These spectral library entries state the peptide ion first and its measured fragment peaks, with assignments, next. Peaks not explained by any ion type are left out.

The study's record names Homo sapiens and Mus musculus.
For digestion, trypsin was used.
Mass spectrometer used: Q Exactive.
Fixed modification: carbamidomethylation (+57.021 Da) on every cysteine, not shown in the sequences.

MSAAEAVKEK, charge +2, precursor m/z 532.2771
84.045 183 imm E-H2O
84.081 500 imm K-NH3
101.108 71 imm K
102.055 122 imm E
104.053 727 imm M
129.102 999 y1-H2O
130.086 214 y1-NH3
147.112 466 y1
191.084 328 a2
201.069 152 b2-H2O
219.079 247 b2
272.106 277 b3-H2O
276.155 114 y2
290.116 133 b3
387.720 110 y7++
404.253 101 y3
423.239 124 y8++
466.757 112 y9++
503.317 121 y4
523.767 122 prec-NH3++
574.357 127 y5
703.393 156 y6
845.466 265 y8
932.501 355 y9
ID confidence: secure, 99%

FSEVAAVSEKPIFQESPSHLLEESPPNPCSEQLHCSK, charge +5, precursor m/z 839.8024
309.154 393 internal PPN
316.149 162 internal SEV
346.138 559 b3-H2O
364.149 507 b3
387.185 122 internal SEVA
394.173 188 y3
435.231 138 internal PSHL
458.222 122 internal SEQL
463.218 214 b4
516.236 74 b5-H2O
531.233 210 y4
534.255 112 b5
587.281 76 b6-H2O
605.294 154 b6
623.268 999 y10++
644.315 113 y5
704.365 91 b7
768.829 93 y13-NH3++
769.327 130 y13-NH3++ iso1
777.343 856 y13++
820.857 140 y14++
901.412 86 y7
949.904 97 y16++
958.957 141 b18-NH3++
988.447 265 y8
1006.445 116 y17++
1006.945 164 y17++ iso1
1049.814 125 y27+++
1140.582 129 b21-NH3++
1148.479 97 y9
1204.598 82 b22-H2O++
1245.533 759 y10
1456.622 225 y12
ID confidence: secure, 99%